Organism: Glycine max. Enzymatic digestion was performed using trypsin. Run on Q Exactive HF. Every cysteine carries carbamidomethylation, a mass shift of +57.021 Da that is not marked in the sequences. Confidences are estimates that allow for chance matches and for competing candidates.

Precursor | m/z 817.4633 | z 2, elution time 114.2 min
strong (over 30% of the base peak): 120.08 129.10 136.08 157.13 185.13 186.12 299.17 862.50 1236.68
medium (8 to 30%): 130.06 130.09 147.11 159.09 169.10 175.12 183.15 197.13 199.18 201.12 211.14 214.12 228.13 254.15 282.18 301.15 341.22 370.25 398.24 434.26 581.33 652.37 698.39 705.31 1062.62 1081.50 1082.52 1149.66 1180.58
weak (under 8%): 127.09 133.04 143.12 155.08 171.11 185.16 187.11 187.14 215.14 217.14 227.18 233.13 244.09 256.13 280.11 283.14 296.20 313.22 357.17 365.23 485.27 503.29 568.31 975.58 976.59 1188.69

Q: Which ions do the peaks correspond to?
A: 120.08 = imm. F, 129.10 = y1-H2O, 130.09 = y1-NH3, 147.11 = y1, 157.13 = a2, 169.10 = internal-VS-H2O, 183.15 = internal-LP-CO, 185.13 = b2, 186.12 = internal-NV-CO, 187.11 = internal-VS, 201.12 = internal-SL, 211.14 = internal-LP, 214.12 = internal-NV, 282.18 = internal-PLA, 299.17 = b3, 370.25 = a4, 398.24 = b4, 434.26 = y4, 485.27 = b5, 581.33 = y5, 652.37 = y6, 862.50 = y8, 975.58 = y9, 976.59 = y9 13C, 1062.62 = y10, 1149.66 = y11, 1236.68 = y12

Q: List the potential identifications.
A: AINVSSSLPLAFSSLK, confident
Looks chimeric with: IGGLLVYDNTLWGGR [z=2] - 171.11 = b2, 175.12 = y1, 228.13 = b3, 341.22 = b4, 1081.50 = y9, 1180.58 = y10